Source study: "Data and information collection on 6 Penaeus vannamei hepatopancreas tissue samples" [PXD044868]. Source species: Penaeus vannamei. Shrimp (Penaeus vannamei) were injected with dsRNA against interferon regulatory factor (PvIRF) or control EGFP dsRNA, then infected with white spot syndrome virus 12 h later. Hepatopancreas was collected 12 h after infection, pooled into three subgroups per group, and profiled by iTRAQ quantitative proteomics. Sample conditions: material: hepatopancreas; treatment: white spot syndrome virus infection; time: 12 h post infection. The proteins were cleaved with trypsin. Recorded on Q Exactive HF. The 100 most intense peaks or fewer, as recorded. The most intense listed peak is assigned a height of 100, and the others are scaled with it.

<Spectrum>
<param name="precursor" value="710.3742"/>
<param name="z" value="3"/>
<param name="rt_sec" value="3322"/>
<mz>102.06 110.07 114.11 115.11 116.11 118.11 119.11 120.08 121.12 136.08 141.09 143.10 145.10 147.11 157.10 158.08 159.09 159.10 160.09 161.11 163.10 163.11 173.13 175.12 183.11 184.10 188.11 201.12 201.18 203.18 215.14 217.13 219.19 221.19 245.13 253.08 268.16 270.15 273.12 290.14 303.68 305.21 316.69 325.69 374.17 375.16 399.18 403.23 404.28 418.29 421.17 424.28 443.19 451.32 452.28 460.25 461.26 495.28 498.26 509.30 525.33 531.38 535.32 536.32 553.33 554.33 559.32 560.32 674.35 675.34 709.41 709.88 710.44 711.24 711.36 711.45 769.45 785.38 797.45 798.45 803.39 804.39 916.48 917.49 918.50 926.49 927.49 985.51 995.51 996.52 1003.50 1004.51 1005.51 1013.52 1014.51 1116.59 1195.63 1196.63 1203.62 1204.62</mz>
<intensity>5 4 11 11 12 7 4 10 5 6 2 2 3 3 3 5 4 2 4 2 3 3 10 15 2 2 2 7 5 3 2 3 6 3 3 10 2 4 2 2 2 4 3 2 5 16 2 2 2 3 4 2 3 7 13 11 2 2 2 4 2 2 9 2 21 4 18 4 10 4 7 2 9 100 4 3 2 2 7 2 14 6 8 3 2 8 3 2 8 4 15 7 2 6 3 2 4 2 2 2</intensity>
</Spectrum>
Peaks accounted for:
m/z 175.12: y1
m/z 290.14: y2
m/z 403.23: y3
m/z 460.25: y4
m/z 559.32: y5
m/z 674.35: y6
m/z 803.39: y7
m/z 916.48: y8
m/z 1003.50: y9
m/z 1116.59: y10
m/z 1203.62: y11
m/z 452.28: b1
m/z 553.33: b2
m/z 797.45: b4
m/z 926.49: b5
m/z 1013.52: b6
m/z 273.12: y2-NH3
m/z 785.38: y7-H2O
m/z 535.32: b2-H2O
m/z 995.51: b6-H2O
m/z 1195.63: b8-H2O
m/z 424.28: a1
m/z 525.33: a2
m/z 769.45: a4
m/z 157.10: int. VG
m/z 173.13: int. SL-CO
m/z 183.11: int. SL-H2O
m/z 201.12: int. SL
m/z 217.13: int. PF-CO
m/z 245.13: int. PF
m/z 374.17: int. PFE
m/z 102.06: immonium E
m/z 114.11: tag reporter
m/z 115.11: tag reporter
m/z 116.11: tag reporter
m/z 118.11: tag reporter
m/z 119.11: tag reporter
m/z 121.12: tag reporter
m/z 461.26: y4 M+1
m/z 536.32: b2-H2O M+1
m/z 554.33: b2 M+1
m/z 560.32: y5 M+1
m/z 675.34: y6 M+1
m/z 798.45: b4 M+1
m/z 804.39: y7 M+1
m/z 917.49: y8 M+1
m/z 927.49: b5 M+1
m/z 996.52: b6-H2O M+1
m/z 1004.51: y9 M+1
m/z 1005.51: y9 M+2
m/z 1196.63: b8-H2O M+1
m/z 1204.62: y11 M+1
Candidates:
#1 [iTRAQ8plex]-FTPFESLSLEDVGLDR (confidence 99%)
Chemical formula: C89[13C]7H149N22[15N]O31; Calculated monoisotopic mass: 2128.0995 Da; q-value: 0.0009